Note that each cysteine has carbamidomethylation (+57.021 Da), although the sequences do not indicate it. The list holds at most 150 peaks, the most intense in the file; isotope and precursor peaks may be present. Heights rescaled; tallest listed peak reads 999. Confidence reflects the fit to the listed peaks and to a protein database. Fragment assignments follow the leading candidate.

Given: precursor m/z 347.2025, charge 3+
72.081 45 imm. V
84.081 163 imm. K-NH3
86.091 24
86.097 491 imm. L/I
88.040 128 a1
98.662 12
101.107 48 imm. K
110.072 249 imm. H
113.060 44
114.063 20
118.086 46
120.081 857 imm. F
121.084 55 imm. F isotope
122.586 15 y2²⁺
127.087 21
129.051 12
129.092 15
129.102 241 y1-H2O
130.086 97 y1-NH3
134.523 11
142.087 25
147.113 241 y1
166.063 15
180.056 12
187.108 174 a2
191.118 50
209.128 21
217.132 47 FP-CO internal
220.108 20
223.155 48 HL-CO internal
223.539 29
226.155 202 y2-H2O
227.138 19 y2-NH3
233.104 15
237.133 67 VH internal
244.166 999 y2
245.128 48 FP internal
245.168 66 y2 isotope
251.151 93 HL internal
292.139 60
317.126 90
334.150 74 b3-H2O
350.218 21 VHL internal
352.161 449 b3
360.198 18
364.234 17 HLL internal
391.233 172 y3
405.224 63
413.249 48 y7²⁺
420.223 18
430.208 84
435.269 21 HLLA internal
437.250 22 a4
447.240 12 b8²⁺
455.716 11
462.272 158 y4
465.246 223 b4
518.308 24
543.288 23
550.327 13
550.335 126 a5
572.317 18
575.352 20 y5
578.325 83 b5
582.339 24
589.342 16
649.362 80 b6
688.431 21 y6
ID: DVHLLAFPK - 99%
Modified residues: none
Matched intensity: 87%
Bonds covered: 7 of 8
Observed mass: 1038.586 Da

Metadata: The biological source of the sample is Verticillium dahliae JR2. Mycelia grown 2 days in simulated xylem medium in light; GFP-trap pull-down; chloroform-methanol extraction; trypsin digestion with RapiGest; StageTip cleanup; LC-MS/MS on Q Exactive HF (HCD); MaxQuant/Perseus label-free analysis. Sample conditions: strain: JR2; material: mycelium; medium: simulated xylem medium; time: 2 days; extract: GFP pull-down eluate. Proteins were proteolysed with trypsin. Measurements were performed with Q Exactive HF as the instrument. The peak lists were processed by MaxQuant, which moves fragments of known charge to their 1+ m/z.